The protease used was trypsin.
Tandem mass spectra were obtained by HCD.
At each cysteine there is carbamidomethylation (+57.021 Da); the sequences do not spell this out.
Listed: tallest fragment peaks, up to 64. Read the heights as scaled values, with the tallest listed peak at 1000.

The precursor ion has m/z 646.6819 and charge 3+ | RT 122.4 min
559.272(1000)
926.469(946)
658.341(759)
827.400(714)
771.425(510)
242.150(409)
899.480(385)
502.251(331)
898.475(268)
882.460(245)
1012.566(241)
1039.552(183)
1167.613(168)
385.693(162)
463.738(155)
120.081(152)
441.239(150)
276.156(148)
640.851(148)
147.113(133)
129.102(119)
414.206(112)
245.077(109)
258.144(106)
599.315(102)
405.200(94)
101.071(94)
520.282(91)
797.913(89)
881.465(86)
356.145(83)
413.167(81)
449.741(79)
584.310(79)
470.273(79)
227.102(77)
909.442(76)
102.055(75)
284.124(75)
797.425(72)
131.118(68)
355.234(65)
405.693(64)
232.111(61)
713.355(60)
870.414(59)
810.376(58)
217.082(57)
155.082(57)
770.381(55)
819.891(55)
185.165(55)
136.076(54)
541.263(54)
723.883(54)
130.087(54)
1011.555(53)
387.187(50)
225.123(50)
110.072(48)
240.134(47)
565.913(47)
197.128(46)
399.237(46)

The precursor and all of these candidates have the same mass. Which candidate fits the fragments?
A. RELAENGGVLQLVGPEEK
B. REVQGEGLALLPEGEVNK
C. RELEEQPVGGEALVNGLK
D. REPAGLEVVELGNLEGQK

A, sequence RELAENGGVLQLVGPEEK. b and y ions that find a matching peak: 24 for A, 1 for B, 2 for C and 1 for D.

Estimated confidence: 99%
Assigned peaks:
101.071 → Imm-Q
102.055 → Imm-E
129.102 → y1-H2O
130.087 → y1-NH3
147.113 → y1
155.082 → internal GP
227.102 → internal PE
242.150 → internal LQ
258.144 → y2-H2O
276.156 → y2
284.124 → internal GPE
355.234 → internal LQL
356.145 → internal PEE
385.693 → b7++
387.187 → y3-H2O
399.237 → b3
405.200 → y3
405.693 → b8-NH3++
413.167 → internal GPEE
414.206 → b8++
441.239 → y8-H2O++
463.738 → b9++
470.273 → b4
502.251 → y4
520.282 → b10++
541.263 → y5-H2O
559.272 → y5
584.310 → b11++
599.315 → b5
640.851 → b12++
658.341 → y6
713.355 → b6
770.381 → b7
771.425 → y7
810.376 → b8-NH3
827.400 → b8
881.465 → y8-H2O
882.460 → y8-NH3
898.475 → a9
899.480 → y8
909.442 → b9-NH3
926.469 → b9
1011.555 → a10
1012.566 → y9
1039.552 → b10
1167.613 → b11